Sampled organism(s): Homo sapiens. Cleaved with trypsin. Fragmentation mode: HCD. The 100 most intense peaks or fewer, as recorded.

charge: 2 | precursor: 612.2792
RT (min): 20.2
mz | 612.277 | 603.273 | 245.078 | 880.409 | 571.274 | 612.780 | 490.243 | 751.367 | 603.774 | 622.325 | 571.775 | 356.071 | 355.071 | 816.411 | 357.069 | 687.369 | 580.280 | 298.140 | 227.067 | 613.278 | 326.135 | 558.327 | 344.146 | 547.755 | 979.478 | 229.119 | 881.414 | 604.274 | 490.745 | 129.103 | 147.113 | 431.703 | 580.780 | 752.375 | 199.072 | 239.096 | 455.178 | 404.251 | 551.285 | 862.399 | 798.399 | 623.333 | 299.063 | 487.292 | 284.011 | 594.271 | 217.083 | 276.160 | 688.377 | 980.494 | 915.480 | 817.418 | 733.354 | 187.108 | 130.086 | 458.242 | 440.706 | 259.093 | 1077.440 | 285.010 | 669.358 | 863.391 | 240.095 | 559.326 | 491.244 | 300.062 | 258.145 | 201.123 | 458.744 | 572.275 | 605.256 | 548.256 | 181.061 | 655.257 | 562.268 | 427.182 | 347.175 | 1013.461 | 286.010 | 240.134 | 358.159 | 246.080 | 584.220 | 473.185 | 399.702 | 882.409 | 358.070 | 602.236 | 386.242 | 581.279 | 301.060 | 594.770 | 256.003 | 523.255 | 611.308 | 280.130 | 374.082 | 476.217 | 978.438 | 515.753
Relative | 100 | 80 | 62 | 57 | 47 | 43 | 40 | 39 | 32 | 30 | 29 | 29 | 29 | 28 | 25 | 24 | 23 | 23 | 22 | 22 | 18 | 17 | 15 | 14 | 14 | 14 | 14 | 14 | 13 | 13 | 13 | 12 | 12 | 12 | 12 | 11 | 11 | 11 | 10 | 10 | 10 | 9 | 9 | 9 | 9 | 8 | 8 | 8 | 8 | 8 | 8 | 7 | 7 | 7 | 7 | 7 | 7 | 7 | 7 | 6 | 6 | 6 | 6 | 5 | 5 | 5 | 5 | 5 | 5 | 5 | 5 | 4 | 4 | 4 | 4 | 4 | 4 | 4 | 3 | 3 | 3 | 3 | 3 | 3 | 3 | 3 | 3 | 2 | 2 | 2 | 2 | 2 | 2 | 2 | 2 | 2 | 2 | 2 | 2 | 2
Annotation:
y1 +K	147.113
y3 +KE	404.251
y4 +M(ox)	551.285
y5 +A	622.325
y6 +E	751.367
y7 +E	880.409
y7²⁺	440.706
y8 +V	979.478
y8²⁺	490.243
y9²⁺ +D	547.755
b2 +ED	245.078
b3 +V	344.146
b4 +E	473.185
b5 +E	602.236
b9	1077.440
y1-H2O	129.103
y1-NH3	130.086
y2-H2O	258.145
y3-H2O	386.242
y4-CH4SO	487.292
y5-CH4SO	558.327
y6-CH4SO	687.369
y6-H2O	733.354
y7-CH4SO	816.411
y7-H2O	862.399
y7-NH3	863.391
y7-H2O²⁺	431.703
y8-CH4SO	915.480
y8-CH4SO²⁺	458.242
y9-CH4SO²⁺	515.753
b2-H2O	227.067
b3-H2O	326.135
b4-H2O	455.178
b5-H2O	584.220
b6-H2O	655.257
a2	217.083
precursor-CH4SO²⁺	580.280
precursor-H2O²⁺	603.273
precursor²⁺	612.277
internal VE-CO	201.123
internal VE	229.119
internal EE	259.093
internal AM(ox)K	347.175
internal VEE	358.159
internal EAM(ox)K	476.217
b2+i	246.080
y8-CH4SO²⁺+i	458.744
y8²⁺+i	490.745
y8²⁺+2i	491.244
y9²⁺+i	548.256
y5-CH4SO+i	559.326
precursor-CH4SO²⁺+i	580.780
precursor-CH4SO²⁺+2i	581.279
precursor-H2O²⁺+i	603.774
precursor-H2O²⁺+2i	604.274
precursor²⁺+i	612.780
precursor²⁺+2i	613.278
y5+i	623.333
y6-CH4SO+i	688.377
y6+i	752.375
y7-CH4SO+i	817.418
y7+i	881.414
Peptide: EDVEEAM(ox)KEK
Confidence: high, 99%
Chemical formula: C49H82N12O22S
Explained intensity: 74%
Cleavages seen: 8 of 9
Protein match: Coiled-coil domain-containing protein 83 (CCDC83, Q8IWF9)
Location: 93-102
Precursor neutral mass: 1222.544 Da
Residues the ladder does not order: K8-E9